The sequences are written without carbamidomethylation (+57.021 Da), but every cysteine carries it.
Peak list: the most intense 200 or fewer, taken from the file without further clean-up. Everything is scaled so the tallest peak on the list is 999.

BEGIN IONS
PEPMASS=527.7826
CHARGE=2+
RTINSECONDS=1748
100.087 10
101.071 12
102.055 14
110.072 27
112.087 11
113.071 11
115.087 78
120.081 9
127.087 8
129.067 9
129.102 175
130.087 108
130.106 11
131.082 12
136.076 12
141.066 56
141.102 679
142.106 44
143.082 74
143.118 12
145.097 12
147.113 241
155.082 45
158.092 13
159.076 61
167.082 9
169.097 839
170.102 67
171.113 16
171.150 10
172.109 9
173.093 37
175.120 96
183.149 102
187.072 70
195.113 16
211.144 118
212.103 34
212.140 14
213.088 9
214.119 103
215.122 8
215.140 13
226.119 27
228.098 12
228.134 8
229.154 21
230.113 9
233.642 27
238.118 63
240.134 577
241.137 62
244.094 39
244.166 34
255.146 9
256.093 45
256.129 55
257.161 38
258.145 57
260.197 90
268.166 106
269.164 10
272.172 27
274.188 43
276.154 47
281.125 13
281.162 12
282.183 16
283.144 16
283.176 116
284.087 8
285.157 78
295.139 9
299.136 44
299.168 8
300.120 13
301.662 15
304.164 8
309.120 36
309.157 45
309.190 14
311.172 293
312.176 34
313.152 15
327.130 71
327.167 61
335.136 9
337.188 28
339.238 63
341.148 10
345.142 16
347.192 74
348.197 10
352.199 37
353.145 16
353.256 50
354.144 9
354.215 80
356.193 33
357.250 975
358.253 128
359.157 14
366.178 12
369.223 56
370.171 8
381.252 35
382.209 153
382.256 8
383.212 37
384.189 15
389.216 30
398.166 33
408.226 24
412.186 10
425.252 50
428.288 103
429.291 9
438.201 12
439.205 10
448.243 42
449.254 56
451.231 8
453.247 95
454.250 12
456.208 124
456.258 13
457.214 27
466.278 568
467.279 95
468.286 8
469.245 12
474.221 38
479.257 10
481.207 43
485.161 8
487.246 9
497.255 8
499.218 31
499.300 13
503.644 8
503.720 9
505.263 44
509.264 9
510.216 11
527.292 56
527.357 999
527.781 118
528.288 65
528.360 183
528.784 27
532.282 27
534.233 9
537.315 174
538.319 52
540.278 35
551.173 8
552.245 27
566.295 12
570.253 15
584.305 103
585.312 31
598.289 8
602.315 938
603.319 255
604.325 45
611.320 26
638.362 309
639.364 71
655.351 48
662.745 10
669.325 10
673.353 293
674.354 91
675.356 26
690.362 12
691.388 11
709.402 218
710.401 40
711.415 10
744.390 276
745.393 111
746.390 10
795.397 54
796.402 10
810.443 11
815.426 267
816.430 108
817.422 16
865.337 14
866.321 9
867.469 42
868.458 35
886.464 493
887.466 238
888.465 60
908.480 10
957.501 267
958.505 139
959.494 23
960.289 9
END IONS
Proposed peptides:
#1 PAAAAAPGTAEK (secure, 99%)
PTMs: none
Elemental formula: C45H75N13O16
Theoretical neutral mass: 1053.5455 Da
Error: +4.9 ppm
Matched intensity: 57%
Bonds covered: 11 of 11
Observed mass: 1053.551 Da
Annotated peaks:
y1 147.11
y2 276.15
y3 347.19
y4 448.24
y5 505.26
y6 602.32
y6^2+ 301.66
y7 673.35
y8 744.39
y9 815.43
y10 886.46
y11 957.50
y11^2+ 479.26
b2 169.10
b3 240.13
b4 311.17
b5 382.21
b6 453.25
y1-H2O 129.10
y1-NH3 130.09
y2-H2O 258.15
y5-H2O 487.25
y6-H2O 584.31
y10-H2O 868.46
b9-H2O 690.36
a2 141.10
a3 212.14
a4 283.18
a5 354.22
a6 425.25
p^2+ 527.78
AA-CO internal 115.09
PG-CO internal 127.09
GT-CO internal 131.08
GT-H2O internal 141.07
AA internal 143.08
TA-CO internal 145.10
PG internal 155.08
GT internal 159.08
TA internal 173.09
GTA-H2O internal 212.10
AAA internal 214.12
APG internal 226.12
GTA internal 230.11
PGT-H2O internal 238.12
PGT internal 256.13
AAAA internal 285.16
APGT internal 327.17
GTAE internal 359.16
PGTAE internal 456.21
E immonium 102.06
y1-H2O 13C 130.11
a2 13C 142.11
b2 13C 170.10
AAA internal 13C 215.12
b3 13C 241.14
b4 13C 312.18
y3 13C 348.20
b5 13C 383.21
b6 13C 454.25
PGTAE internal 13C 457.21
y6-H2O 13C 585.31
y6 13C 603.32
y6 13C2 604.33
y7 13C 674.35
y7 13C2 675.36
y8 13C 745.39
y8 13C2 746.39
y9 13C 816.43
y10 13C 887.47
y10 13C2 888.47
y11 13C 958.51

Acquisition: Origin (species): Homo sapiens. The sample: material: cell line; strain: IOSE7576. Cleavage enzyme: trypsin. Fragmented by HCD.